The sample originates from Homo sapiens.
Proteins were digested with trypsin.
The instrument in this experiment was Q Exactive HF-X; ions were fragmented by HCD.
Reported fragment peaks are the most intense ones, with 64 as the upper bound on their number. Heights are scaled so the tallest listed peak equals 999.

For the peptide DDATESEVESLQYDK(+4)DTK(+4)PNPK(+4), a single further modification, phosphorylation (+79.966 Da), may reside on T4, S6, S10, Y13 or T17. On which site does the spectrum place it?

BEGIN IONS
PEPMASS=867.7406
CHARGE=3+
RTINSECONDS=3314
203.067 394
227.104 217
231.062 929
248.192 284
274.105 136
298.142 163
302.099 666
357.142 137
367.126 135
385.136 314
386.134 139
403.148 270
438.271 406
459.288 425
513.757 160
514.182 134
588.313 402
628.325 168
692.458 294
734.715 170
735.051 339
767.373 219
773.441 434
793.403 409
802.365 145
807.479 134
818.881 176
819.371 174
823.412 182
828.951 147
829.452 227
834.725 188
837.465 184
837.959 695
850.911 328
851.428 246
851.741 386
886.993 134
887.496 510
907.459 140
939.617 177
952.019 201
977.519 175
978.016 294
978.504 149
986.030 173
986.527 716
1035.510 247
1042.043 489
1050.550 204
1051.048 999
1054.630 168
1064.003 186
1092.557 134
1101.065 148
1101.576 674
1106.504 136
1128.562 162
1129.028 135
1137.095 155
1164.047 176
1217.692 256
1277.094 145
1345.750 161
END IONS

Assigned site S6: DDATES(ph)EVESLQYDK(+4)DTK(+4)PNPK(+4). The evidence from b4 at 403.148 and y17++ at 1035.510 fits S6 and not T4. A fit to y13++ at 773.441, y14++ at 837.959 and y15++ at 887.496 is obtained with S6 and not with S10. Compatible with y13++ at 773.441, y14++ at 837.959 and y15++ at 887.496: S6. Not compatible: Y13.

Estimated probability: 0.99
Fragment annotation: a2 = 203.067 | b2 = 231.062 | y2 = 248.192 | a3 = 274.105 | b3 = 302.099 | b4-H2O = 385.136 | b4 = 403.148 | y4 = 459.288 | b5-H2O = 514.182 | y6 = 692.458 | y19+++ = 767.373 | y13++ = 773.441 | y7 = 807.479 | y14-H2O++ = 828.951 | y14-NH3++ = 829.452 | y14++ = 837.959 | y15++ = 887.496 | y16++ = 952.019 | y17-H3PO4++ = 986.527 | y17++ = 1035.510 | y18-H3PO4++ = 1051.048 | y9 = 1054.630 | y19-H3PO4++ = 1101.576 | y20-H3PO4++ = 1137.095 | y10 = 1217.692 | y11 = 1345.750